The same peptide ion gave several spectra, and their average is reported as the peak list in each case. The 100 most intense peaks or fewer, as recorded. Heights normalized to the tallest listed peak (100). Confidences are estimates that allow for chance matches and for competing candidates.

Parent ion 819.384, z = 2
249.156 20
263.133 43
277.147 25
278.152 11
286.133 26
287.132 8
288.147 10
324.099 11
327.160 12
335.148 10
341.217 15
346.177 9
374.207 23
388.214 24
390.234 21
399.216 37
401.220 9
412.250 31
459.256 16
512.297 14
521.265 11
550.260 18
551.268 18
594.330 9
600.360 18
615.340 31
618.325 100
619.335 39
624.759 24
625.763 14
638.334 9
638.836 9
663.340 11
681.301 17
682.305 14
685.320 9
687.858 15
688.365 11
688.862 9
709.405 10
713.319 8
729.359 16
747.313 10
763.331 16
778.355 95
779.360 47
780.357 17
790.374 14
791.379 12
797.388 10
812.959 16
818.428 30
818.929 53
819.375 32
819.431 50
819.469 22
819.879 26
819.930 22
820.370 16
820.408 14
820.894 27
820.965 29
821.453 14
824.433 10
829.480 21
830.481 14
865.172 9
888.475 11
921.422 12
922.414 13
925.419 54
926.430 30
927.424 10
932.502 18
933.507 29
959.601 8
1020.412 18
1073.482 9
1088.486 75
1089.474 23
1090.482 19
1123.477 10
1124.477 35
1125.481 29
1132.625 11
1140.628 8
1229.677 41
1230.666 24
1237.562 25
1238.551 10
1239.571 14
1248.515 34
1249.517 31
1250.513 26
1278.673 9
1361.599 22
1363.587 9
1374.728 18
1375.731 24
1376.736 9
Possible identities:
- LYIC(cam)YFC(cam)PFAQR: confident
Monoisotopic mass: 1636.7530 Da
Intensity explained: 42%
Bond coverage: 8 of 11
Source protein: Protein IN2-1 (IN2-1, P49248)
Residues: 35-46
Species: Zea mays
Order not shown by the fragments: L1-Y2, A10-R12
Peaks accounted for: a(2) (249.16), b(2) (277.15), b(2) 13C (278.15), y(3) (374.21), b(3) (390.23), y(4) (521.27), b(4) (550.26), y(5) (618.33), y(5) 13C (619.34), y(9)^2+ (624.76), y(10)^2+ (681.30), a(5) (685.32), b(5) (713.32), y(6) (778.36), y(6) 13C (779.36), y(6) 13C2 (780.36), prec^2+ (819.38), prec^2+ 13C (819.88), prec^2+ 13C2 (820.37), y(7) (925.42), y(7) 13C (926.43), y(7) 13C2 (927.42), b(7) (1020.41), y(8) (1088.49), y(8) 13C (1089.47), y(8) 13C2 (1090.48), y(9) (1248.52), y(9) 13C (1249.52), y(9) 13C2 (1250.51), y(10) (1361.60)

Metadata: organism=Zea mays. MS2 fragmentation method: CID.